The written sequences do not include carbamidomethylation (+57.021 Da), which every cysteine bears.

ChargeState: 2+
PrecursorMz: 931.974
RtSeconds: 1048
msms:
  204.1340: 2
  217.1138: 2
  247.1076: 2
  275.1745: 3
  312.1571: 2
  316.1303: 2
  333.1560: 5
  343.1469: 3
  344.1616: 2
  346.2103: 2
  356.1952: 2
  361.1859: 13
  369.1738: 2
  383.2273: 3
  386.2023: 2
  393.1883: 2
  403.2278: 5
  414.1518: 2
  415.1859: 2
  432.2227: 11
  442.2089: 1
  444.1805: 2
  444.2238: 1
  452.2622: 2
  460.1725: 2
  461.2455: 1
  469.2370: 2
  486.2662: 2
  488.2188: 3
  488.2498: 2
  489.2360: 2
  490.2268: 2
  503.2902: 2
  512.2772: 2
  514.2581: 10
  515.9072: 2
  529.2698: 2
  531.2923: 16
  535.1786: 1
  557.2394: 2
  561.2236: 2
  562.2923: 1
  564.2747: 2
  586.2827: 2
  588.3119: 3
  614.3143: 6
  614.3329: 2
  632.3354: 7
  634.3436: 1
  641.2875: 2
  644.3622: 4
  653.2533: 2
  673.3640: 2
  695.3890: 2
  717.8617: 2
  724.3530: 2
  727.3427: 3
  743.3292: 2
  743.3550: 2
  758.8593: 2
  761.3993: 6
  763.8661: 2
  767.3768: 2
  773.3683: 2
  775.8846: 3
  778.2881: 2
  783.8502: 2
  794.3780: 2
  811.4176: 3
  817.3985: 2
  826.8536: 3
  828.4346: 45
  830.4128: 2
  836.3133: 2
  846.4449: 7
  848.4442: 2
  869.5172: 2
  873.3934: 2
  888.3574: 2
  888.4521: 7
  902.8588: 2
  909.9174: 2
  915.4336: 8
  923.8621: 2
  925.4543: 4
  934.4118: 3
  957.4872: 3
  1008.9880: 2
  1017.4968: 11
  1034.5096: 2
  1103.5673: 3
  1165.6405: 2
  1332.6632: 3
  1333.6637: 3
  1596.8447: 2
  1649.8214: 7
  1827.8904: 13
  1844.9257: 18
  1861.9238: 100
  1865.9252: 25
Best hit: VNFAVTQQEW[Oxidation]IQQAGK
Confidence: 90%
Modifications: oxidation on W10
Formula: C83H127N23O26
Matched intensity: 26%
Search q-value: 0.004
Peak assignments:
204.1340: y2
275.1745: y3
333.1560: internal NFA
344.1616: b3-NH3
361.1859: b3
386.2023: y4-NH3
403.2278: y4
432.2227: b4
444.2238: internal W[Oxidation]IQ
488.2498: y8++
514.2581: b5-NH3
531.2923: b5
614.3329: b6-H2O
632.3354: b6
644.3622: y6
846.4449: y7
888.4521: b8
957.4872: y8-H2O
1017.4968: b9
1332.6632: b11
1333.6637: b11 isotope
1649.8214: y14

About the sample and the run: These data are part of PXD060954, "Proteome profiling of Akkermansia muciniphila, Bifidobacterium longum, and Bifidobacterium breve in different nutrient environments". The biological material was derived from Akkermansia muciniphila ATCC BAA-835. Conditions of this sample: strain: ATCC BAA-835; treatment: monoculture; medium: BHI base medium; material: cell pellet; time: 24 h. The proteins were cleaved with trypsin. Mass spectrometer used: timsTOF Pro.